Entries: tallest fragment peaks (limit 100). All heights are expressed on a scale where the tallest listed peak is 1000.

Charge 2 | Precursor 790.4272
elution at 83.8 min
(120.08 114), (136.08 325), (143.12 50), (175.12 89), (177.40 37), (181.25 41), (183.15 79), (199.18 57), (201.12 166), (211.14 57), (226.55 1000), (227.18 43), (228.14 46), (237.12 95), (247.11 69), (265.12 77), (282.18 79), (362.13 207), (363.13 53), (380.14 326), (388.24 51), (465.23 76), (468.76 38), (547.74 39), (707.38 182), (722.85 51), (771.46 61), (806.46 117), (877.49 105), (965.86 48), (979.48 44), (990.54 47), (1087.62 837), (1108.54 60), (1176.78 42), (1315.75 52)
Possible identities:
1. YTDIPLAVGFGVATR | high, 99%
Precursor error: -0.5 ppm
Matched intensity: 59%
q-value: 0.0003
Peak annotations: 175.12 y1 | 707.38 y7 | 806.46 y8 | 877.49 y9 | 1087.62 y11 | 1315.75 y13 | 265.12 b2 | 380.14 b3 | 247.11 b2-H2O | 362.13 b3-H2O | 237.12 a2 | 183.15 int(IP-CO) | 211.14 int(IP) | 228.14 int(AVG) | 282.18 int(PLA) | 120.08 Imm-F | 136.08 Imm-Y

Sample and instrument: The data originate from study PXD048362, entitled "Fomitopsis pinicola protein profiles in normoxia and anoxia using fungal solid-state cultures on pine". The sample was taken from Fomitopsis pinicola. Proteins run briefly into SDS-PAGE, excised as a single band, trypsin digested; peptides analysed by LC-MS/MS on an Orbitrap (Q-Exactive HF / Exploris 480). Enzymatic digestion was performed using trypsin. Tandem mass spectra were obtained on Orbitrap Exploris 480.